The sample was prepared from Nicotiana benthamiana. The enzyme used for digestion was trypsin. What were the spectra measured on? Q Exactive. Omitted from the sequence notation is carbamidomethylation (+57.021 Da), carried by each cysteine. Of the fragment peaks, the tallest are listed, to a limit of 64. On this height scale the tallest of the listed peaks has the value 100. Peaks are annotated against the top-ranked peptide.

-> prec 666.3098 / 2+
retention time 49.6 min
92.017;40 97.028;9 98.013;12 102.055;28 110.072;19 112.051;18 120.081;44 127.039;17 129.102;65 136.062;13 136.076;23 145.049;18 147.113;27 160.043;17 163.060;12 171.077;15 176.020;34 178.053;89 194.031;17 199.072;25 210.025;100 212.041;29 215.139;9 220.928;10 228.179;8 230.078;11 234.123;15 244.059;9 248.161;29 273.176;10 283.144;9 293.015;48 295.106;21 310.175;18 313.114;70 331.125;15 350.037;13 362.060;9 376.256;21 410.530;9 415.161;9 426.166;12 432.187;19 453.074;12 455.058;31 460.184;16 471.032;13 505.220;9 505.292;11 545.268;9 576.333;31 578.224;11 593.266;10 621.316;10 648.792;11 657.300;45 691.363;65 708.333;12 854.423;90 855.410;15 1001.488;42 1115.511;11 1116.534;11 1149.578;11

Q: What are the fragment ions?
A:
102.055 → a1
120.081 → immonium F
129.102 → y1-H2O
136.076 → immonium Y
147.113 → y1
199.072 → b2-H2O
248.161 → y2
313.114 → b3-H2O
331.125 → b3
376.256 → y3
426.166 → int. FYD
460.184 → b4-H2O
505.292 → y4
576.333 → y5
657.300 → parent-H2O 2+
691.363 → y6
854.423 → y7
1001.488 → y8

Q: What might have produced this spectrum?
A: ESNFYDAEKTK
ID confidence: 0.99

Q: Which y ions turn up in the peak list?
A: y1, y2, y3, y4, y5, y6, y7 and y8.